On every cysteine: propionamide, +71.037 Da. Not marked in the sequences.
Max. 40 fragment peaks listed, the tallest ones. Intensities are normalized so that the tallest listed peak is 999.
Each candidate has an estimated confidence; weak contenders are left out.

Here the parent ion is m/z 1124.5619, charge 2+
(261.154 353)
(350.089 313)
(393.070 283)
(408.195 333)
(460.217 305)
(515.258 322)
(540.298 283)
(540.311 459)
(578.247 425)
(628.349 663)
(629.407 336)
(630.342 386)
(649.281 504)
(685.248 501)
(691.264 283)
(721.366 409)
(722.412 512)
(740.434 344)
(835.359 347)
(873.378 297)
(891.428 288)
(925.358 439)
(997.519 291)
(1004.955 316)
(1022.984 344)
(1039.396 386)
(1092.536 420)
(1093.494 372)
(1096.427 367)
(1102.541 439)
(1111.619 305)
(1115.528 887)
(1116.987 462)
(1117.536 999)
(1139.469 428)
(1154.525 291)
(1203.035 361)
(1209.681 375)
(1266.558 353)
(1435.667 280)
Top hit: NAIQLSIEQLVNEM(ox)ASDDNK
Posterior probability: 90%
Modified residues: oxidation on M14 | Molecular formula: C92H154N26O37S | Calculated mass: 2247.0689 Da | Mass error: +17.9 ppm | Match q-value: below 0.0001 | Neutral mass: 2247.109 Da | Residues whose order the peaks leave open: N1-L5, S6-I7, E8-Q9, L10-V11, E13-M14, S16-D18, N19-K20
Assignments:
precursor-H2O²⁺: 1115.53
b7-H2O: 722.41
y6: 649.28
b5: 540.31
y8: 925.36
y5: 578.25
precursor-CH4SO²⁺: 1092.54
y9: 1039.40
b11: 1209.68
y2: 261.15
b7: 740.43
y18-H2O²⁺: 1022.98
b9: 997.52

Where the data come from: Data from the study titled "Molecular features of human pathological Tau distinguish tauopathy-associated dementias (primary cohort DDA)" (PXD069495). The analysed material came from Homo sapiens. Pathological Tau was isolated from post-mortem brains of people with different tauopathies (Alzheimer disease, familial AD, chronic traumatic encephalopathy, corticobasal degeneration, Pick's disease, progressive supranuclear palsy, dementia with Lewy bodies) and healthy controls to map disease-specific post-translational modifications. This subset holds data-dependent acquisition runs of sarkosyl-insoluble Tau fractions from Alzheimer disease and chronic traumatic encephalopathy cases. Recorded for this sample: material: cerebral cortex; clinical group: chronic traumatic encephalopathy; extract: sarkosyl-insoluble fraction. Enzyme: trypsin. MS instrument: timsTOF Pro.